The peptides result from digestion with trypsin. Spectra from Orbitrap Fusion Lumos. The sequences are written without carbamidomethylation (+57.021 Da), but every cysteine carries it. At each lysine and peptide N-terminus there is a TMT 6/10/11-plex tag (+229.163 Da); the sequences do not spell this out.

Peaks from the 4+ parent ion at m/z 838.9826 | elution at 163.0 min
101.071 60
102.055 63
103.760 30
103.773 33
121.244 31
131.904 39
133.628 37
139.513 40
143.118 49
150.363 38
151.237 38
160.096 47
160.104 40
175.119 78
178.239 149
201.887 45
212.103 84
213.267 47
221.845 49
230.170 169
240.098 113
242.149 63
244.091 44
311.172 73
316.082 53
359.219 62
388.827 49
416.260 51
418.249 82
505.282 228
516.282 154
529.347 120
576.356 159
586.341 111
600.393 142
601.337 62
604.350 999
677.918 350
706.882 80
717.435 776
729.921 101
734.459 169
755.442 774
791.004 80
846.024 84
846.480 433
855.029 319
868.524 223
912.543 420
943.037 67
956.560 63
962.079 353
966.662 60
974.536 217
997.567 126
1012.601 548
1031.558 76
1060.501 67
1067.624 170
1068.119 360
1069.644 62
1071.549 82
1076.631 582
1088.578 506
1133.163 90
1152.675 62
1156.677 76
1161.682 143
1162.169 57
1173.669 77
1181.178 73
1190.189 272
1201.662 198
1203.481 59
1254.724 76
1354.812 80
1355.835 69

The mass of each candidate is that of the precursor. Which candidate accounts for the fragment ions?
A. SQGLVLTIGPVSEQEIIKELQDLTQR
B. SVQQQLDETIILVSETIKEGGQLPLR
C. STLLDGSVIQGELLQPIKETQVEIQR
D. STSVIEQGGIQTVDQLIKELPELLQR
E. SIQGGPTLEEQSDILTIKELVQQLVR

D, sequence STSVIEQGGIQTVDQLIKELPELLQR. b and y ions matched to peaks: 1 for A, 1 for B, 5 for C, 26 for D and 1 for E.

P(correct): 0.99
Peak assignments: 604.350: b4 | 717.435: b5 | 755.442: y6 | 1076.631: y16²⁺ | 1012.601: y15²⁺ | 1088.578: b9 | 846.480: b6 | 912.543: y13²⁺ | 1068.119: y16-NH3²⁺ | 962.079: y14²⁺ | 677.918: y9²⁺ | 855.029: y12²⁺ | 1190.189: y19²⁺ | 505.282: b3 | 868.524: y7 | 974.536: b7 | 1201.662: b10 | 1067.624: y16-H2O²⁺ | 230.170: cleaved tag | 734.459: y10²⁺ | 576.356: a4 | 1161.682: y18²⁺ | 600.393: internal-IKE | 997.567: y8 | 529.347: y4 | 586.341: b4-H2O | 1133.163: y17²⁺ | 846.024: y12-H2O²⁺ | 418.249: b2 | 1071.549: b9-NH3 | 791.004: y11²⁺ | 175.119: y1 | 1173.669: a10 | 1031.558: b8 | 1181.178: y19-H2O²⁺ | 102.055: Imm-E | 242.149: internal-IQ | 1152.675: y18-H2O²⁺ | 101.071: Imm-Q | 416.260: y3 | 244.091: internal-DQ